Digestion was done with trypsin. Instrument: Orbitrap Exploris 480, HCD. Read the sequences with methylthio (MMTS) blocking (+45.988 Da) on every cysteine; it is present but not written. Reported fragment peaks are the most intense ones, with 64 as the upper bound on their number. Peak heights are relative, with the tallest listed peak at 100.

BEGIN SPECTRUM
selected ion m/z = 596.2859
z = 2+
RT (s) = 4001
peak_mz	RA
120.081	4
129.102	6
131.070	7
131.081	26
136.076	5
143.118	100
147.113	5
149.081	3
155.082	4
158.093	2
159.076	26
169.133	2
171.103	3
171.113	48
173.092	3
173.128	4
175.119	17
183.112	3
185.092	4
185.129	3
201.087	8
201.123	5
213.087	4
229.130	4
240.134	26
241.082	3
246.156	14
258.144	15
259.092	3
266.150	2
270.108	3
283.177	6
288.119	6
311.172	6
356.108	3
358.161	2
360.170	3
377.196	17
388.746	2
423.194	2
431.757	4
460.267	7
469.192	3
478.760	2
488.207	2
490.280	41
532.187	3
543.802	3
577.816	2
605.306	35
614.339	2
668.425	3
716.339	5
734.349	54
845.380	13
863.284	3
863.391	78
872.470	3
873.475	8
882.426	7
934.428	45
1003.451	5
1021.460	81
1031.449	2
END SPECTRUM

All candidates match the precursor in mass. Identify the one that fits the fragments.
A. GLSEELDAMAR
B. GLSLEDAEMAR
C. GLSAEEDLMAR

GLSAEEDLMAR, choice C. Series b and y, matched ions: 7 for A, 7 for B and 11 for C.

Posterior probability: 0.99
Ions assigned: 131.081: internal SA-CO | 143.118: a2+ | 158.093: y1-NH3+ | 159.076: internal SA | 171.113: b2+ | 173.092: internal AE-CO | 173.128: internal LS-CO | 175.119: y1+ | 183.112: internal LS-H2O | 201.087: internal AE | 201.123: internal LS | 229.130: y2-NH3+ | 240.134: b3-H2O+ | 241.082: internal EE-H2O | 246.156: y2+ | 258.144: b3+ | 259.092: internal EE | 270.108: internal SAE-H2O | 288.119: internal SAE | 311.172: b4-H2O+ | 358.161: internal EDL | 360.170: y3-NH3+ | 377.196: y3+ | 423.194: y7-H2O++ | 490.280: y4+ | 605.306: y5+ | 716.339: y6-H2O+ | 734.349: y6+ | 845.380: y7-H2O+ | 863.391: y7+ | 934.428: y8+ | 1003.451: y9-H2O+ | 1021.460: y9+